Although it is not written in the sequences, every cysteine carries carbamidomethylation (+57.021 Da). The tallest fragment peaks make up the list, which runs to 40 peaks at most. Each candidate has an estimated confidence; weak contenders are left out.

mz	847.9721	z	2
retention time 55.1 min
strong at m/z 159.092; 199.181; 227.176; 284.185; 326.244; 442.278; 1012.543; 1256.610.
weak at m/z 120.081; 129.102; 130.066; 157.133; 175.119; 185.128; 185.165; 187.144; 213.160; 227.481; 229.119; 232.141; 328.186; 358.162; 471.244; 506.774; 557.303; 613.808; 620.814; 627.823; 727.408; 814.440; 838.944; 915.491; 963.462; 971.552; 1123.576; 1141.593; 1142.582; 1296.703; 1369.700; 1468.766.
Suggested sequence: LLVLDEPTSGLDPLGR
Est. probability: 0.99
PTMs: none
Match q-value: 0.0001
Protein match: PilH (pilH, O30385)
Organism: Myxococcus xanthus
Neutral mass: 1693.930 Da
Order not fixed by the main ion series: G10-L11, P13-L14
Labelled peaks: 175.12 -> y1, 185.17 -> LV-CO internal, 199.18 -> a2, 213.16 -> LV internal, 227.18 -> b2, 229.12 -> LD internal, 232.14 -> y2, 326.24 -> b3, 328.19 -> VLD internal, 358.16 -> LDE internal, 442.28 -> y4, 506.77 -> y10 2+, 557.30 -> y5, 727.41 -> y7, 814.44 -> y8, 915.49 -> y9, 1012.54 -> y10, 1123.58 -> y11-H2O, 1141.59 -> y11, 1256.61 -> y12, 1369.70 -> y13, 1468.77 -> y14

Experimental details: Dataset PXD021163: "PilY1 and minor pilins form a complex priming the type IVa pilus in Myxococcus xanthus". The analysed material came from Myxococcus xanthus DK 1622. Conditions of this sample: strain: DK1622 derivative. Digested with trypsin. For these measurements the instrument was Q Exactive.